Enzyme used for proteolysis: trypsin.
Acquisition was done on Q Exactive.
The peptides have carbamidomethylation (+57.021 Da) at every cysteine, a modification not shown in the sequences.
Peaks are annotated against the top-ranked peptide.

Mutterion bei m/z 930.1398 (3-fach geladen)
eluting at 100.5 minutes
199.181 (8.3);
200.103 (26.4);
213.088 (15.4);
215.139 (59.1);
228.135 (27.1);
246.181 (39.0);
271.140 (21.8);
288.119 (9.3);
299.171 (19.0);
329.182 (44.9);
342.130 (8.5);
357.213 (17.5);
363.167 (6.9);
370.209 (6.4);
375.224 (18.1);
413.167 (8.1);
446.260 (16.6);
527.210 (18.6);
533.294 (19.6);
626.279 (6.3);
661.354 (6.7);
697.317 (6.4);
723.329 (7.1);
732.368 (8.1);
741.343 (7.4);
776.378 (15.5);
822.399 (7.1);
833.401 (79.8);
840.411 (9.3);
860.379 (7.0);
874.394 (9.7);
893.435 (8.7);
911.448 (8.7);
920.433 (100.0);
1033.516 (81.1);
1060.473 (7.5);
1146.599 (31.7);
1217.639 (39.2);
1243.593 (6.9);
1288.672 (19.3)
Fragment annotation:
| m/z | ion |
|---|---|
| 920.43 | y9+ |
| 1033.52 | y10+ |
| 833.40 | y8+ |
| 215.14 | b2+ |
| 329.18 | b3+ |
| 1217.64 | y12+ |
| 246.18 | y2+ |
| 1146.60 | y11+ |
| 228.14 | internal-IN |
| 200.10 | internal-QA |
| 271.14 | internal-QAA |
| 533.29 | y5+ |
| 1288.67 | y13+ |
| 299.17 | internal-AVQ |
| 375.22 | y3+ |
| 357.21 | y3-H2O+ |
| 446.26 | y4+ |
| 776.38 | y7+ |
| 213.09 | internal-PD |
| 288.12 | internal-SAE |
| 840.41 | b8+ |
| 911.45 | b9+ |
| 893.44 | b9-H2O+ |
| 342.13 | internal-PDE |
| 413.17 | internal-PDEA |
| 741.34 | b7+ |
| 723.33 | b7-H2O+ |
| 822.40 | b8-H2O+ |
| 363.17 | internal-AYGA |
| 661.35 | y6+ |
| 370.21 | internal-AAVQ |
Proposed sequence: TINPDEAVAYGAAVQAAILSGDQSAEVK
Confidence: near certain, 99%
Elemental formula: C120H194N32O44 | Calculated mass: 2787.3927 Da | Precursor mass error: +1.8 ppm | Explained intensity: 91% | Cleavages seen: 17 of 27 | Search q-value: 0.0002 | Measured neutral mass: 2787.398 Da | Order not fixed by the main ion series: T1-I2, P4-A7, Y10-Q15, V27-K28